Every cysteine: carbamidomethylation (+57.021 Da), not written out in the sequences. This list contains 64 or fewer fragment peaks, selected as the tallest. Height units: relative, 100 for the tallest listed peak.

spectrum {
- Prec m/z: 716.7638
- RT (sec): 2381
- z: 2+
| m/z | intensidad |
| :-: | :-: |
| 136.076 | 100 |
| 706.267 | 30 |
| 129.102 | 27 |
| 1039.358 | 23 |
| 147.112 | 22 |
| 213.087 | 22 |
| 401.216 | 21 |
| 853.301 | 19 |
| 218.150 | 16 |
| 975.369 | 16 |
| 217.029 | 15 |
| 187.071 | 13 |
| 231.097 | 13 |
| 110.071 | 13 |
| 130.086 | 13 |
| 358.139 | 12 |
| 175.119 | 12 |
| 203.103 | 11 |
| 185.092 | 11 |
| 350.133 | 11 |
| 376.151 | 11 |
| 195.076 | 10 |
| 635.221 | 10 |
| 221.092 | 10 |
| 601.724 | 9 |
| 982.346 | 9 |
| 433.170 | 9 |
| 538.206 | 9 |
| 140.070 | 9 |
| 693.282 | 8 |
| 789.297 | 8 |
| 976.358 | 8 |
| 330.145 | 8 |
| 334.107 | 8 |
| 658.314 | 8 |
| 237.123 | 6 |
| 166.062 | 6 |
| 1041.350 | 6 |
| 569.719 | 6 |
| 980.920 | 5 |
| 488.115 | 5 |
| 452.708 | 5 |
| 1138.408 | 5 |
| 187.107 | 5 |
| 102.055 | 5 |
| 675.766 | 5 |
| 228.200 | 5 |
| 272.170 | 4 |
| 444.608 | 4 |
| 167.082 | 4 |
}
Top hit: ETYGEM(ox)AD(-h2o)CCAK - very likely, 90%
Modifications: oxidation on M6 and dehydration on D8 | Monoisotopic mass: 1431.5105 Da | Intensity explained: 68% | Backbone bonds with an ion: 9 of 11 | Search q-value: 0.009 | Protein: Albumin (ALB, P02768) | Protein positions: 106-117 | Taxon: Homo sapiens | Observed mass: 1431.513 Da | Stretches of unproven order: E1-T2
Annotated peaks: 136.076: immonium Y, 706.267: y6+, 129.102: y1-H2O+, 1039.358: y9+, 147.112: y1+, 213.087: b2-H2O+, 853.301: y7+, 218.150: y2+, 975.369: y9-CH4SO+, 187.071: int GE, 231.097: b2+, 130.086: y1-NH3+, 203.103: a2+, 350.133: int YGE, 376.151: b3-H2O+, 635.221: y5+, 221.092: int YG, 601.724: y10++, 982.346: y8+, 433.170: b4-H2O+, 538.206: y4+, 789.297: y7-CH4SO+, 334.107: int GEM(ox), 569.719: y10-CH4SO++, 102.055: a1+

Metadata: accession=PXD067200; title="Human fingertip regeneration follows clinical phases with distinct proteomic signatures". The origin of the sample is Homo sapiens. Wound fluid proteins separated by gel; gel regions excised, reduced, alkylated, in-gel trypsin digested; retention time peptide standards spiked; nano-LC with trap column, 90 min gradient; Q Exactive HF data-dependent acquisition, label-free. Experimental condition: material: wound fluid; clinical group: fingertip amputation wound; treatment: silicone finger cap. Peptides were produced with trypsin as the protease. The measurements were made on Q Exactive HF.